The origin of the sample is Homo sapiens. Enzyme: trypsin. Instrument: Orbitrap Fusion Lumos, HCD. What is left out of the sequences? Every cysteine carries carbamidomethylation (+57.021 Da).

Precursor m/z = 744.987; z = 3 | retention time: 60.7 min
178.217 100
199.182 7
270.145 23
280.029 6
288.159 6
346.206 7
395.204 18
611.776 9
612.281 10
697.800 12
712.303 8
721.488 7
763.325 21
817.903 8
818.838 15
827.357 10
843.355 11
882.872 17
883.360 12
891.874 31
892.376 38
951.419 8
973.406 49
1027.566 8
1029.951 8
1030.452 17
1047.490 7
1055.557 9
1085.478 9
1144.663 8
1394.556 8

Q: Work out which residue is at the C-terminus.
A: It is arginine (R).

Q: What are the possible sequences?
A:
1. SSLYEQMGDHK[GG]MAMDGYR - 99%

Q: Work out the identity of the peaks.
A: 270.145 b(3)-H2O | 288.159 b(3) | 395.204 y(3) | 611.776 y(9)++ | 612.281 y(9)++ isotope | 697.800 y(11)++ | 712.303 y(6) | 763.325 y(12)++ | 818.838 y(13)-NH3++ | 827.357 y(13)++ | 843.355 y(7) | 882.872 y(14)-H2O++ | 883.360 y(14)-NH3++ | 891.874 y(14)++ | 892.376 y(14)++ isotope | 973.406 y(15)++ | 1029.951 y(16)++ | 1030.452 y(16)++ isotope | 1085.478 y(8)

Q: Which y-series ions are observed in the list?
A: y3, y6, y7, y8, y9, y11, y12, y13, y14, y15 and y16.

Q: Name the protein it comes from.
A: General transcription factor 3C polypeptide 3 (GTF3C3, Q9Y5Q9), residues 258 to 275.